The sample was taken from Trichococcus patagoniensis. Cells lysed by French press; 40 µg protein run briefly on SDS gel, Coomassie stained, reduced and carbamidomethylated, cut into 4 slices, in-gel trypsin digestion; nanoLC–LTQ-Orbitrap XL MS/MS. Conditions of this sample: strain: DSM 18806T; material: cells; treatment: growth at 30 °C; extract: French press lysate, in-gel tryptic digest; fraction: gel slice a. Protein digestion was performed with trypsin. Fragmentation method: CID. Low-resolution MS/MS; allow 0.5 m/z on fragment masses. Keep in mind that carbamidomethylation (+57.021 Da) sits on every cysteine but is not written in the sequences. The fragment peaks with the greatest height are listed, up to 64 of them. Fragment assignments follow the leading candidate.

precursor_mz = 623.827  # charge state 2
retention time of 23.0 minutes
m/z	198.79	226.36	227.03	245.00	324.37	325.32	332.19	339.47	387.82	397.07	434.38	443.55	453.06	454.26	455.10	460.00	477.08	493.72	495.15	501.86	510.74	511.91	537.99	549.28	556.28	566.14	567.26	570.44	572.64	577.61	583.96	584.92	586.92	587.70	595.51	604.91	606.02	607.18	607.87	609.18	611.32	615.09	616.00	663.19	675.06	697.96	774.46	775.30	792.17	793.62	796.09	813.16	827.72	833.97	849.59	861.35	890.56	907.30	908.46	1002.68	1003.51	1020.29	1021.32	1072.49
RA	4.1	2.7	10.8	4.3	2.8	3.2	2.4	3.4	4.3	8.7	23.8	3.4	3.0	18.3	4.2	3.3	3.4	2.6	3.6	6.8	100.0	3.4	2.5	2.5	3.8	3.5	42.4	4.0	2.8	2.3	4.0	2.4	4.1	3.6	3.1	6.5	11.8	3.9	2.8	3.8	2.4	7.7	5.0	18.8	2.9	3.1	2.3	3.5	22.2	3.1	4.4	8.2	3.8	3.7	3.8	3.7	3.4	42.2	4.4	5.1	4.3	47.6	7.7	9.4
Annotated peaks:
b2	227.03
y6^2+	397.07
y3	434.38
y7^2+	454.26
y8^2+	510.74
y4	549.28
b5-18	566.14
y9^2+	567.26
y5	663.19
y6-17	775.30
y6	792.17
b7	813.16
y7	907.30
y7 iso1	908.46
y8	1020.29
y8 iso1	1021.32
b9	1072.49
ID: LLLDENDKMR [0.99]
PTMs: none; Calculated mass: 1245.6387 Da; Matched intensity: 67%; Bonds covered: 8 of 9; Source protein: Leucine--tRNA ligase (leuS, A0A2T5IKM5); Residues: 633-642; Neutral mass: 1245.639 Da; Residues whose order the peaks leave open: K8-M9